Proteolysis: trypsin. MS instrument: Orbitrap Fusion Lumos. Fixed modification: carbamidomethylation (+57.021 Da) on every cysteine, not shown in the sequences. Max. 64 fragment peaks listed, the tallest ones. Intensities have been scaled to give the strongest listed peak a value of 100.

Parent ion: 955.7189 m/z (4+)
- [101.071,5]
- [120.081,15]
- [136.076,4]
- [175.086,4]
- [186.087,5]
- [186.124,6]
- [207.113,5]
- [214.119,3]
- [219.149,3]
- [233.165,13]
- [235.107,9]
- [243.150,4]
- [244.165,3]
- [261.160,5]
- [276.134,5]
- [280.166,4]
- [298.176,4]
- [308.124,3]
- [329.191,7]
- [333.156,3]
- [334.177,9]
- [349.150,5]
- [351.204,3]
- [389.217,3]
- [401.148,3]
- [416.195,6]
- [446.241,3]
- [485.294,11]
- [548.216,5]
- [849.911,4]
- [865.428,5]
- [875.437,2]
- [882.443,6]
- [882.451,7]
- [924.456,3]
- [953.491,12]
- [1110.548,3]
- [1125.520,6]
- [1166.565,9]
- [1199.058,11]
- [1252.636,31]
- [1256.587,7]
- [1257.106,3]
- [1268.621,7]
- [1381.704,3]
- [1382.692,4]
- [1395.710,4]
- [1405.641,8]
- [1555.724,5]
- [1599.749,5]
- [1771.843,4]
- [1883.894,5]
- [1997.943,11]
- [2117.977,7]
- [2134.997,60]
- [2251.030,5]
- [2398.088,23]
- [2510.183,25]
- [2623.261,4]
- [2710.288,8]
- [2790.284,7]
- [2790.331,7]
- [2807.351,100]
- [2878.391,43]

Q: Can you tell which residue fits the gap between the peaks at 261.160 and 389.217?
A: The observed gap, 128.057, agrees with the residue mass of glutamine (Q), 128.059.

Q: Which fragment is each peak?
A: 329.191: y3+; 485.294: y4+; 243.150: y4++; 882.451: y9+; 953.491: y10+; 1252.636: y13+; 1599.749: y16+; 849.911: y17++; 1883.894: y19+; 1997.943: y20+; 2134.997: y21+; 1125.520: y22++; 1199.058: y23++; 2510.183: y24+; 2623.261: y25+; 2710.288: y26+; 2807.351: y27+; 2878.391: y28+; 261.160: b2+; 389.217: b3+; 446.241: b4+; 1110.548: b10+; 865.428: y9-NH3+; 2117.977: y21-NH3+; 2790.331: y27-NH3+; 1771.843: y34-NH3++; 924.456: b8-H2O+; 233.165: a2+; 186.087: int(QG); 207.113: int(SF-CO); 235.107: int(SF); 276.134: int(FQ); 280.166: int(PSI-H2O); 298.176: int(PSI); 308.124: int(GYS); 333.156: int(FQG); 334.177: int(SFV); 349.150: int(QGY); 416.195: int(NAVM); 101.071: immonium Q; 120.081: immonium F; 136.076: immonium Y

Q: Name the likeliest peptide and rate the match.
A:
* IFQGYSFVAPSILFDHNNAVMTDGLEAPGAGDRPGR (prob. 0.99)

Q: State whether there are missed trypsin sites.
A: No, none.

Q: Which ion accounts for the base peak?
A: The ion at m/z 2807.351 is y27+, corresponding to the last 27 residues (PSILFDHNNAVMTDGLEAPGAGDRPGR), charge 1+.